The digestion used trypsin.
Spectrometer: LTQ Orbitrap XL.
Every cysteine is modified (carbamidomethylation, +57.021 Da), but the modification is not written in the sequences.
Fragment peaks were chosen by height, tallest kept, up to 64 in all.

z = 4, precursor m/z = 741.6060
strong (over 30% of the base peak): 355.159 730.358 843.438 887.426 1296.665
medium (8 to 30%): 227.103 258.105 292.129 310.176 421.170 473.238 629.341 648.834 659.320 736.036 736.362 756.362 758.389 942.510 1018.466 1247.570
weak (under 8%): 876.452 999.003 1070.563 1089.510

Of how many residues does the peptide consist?
24 amino acid residues.

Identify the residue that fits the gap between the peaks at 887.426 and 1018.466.
Delta = 131.040; match: methionine (M) (residue mass 131.040).

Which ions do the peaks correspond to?
310.176: y2, 473.238: y3, 659.320: y4, 730.358: y5, 843.438: y6, 942.510: y7, 1070.563: y8, 1296.665: y10, 648.834: y10^2+, 629.341: b5, 758.389: b6, 887.426: b7, 1018.466: b8, 1089.510: b9, 1247.570: b11, 227.103: int. EP, 292.129: int. YQ, 355.159: int. QEP, 421.170: int. YQE

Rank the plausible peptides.
1. VREMIEEMASAYQEPEQVIAWYYK (prob. 0.99)

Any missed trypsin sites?
1 missed: after R2.

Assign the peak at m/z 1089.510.
m/z 1089.510 corresponds to b9, i.e. the first 9 residues (VREMIEEMA), charge 1+.

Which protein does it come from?
Trigger factor (tig, Q88KJ1), residues 366 to 389.